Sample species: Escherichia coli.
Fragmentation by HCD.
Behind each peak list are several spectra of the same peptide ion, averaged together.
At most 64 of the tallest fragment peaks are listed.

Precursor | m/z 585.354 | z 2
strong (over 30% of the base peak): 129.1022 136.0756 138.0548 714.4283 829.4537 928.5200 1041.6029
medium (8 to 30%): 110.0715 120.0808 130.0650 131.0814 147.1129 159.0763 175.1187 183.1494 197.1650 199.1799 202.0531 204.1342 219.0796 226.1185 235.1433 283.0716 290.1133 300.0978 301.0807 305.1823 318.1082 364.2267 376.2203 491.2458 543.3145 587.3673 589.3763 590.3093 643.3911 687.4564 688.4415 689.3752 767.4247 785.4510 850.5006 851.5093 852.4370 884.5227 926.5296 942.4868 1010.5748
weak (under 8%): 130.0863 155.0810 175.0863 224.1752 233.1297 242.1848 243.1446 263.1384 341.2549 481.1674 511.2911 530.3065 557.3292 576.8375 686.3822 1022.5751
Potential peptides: {"KLVDAINQLR": "99%"}
Modifications: none; Molecular formula: C51H92N16O15; Intensity explained: 22%; Species: Escherichia coli
Peak assignments:
| m/z | ion |
|---|---|
| 175.1187 | y1+ |
| 224.1752 | b2-H2O+ |
| 242.1848 | b2+ |
| 341.2549 | b3+ |
| 530.3065 | y4+ |
| 576.8375 | precursor-NH3++ |
| 643.3911 | y5+ |
| 714.4283 | y6+ |
| 829.4537 | y7+ |
| 928.5200 | y8+ |
| 1041.6029 | y9+ |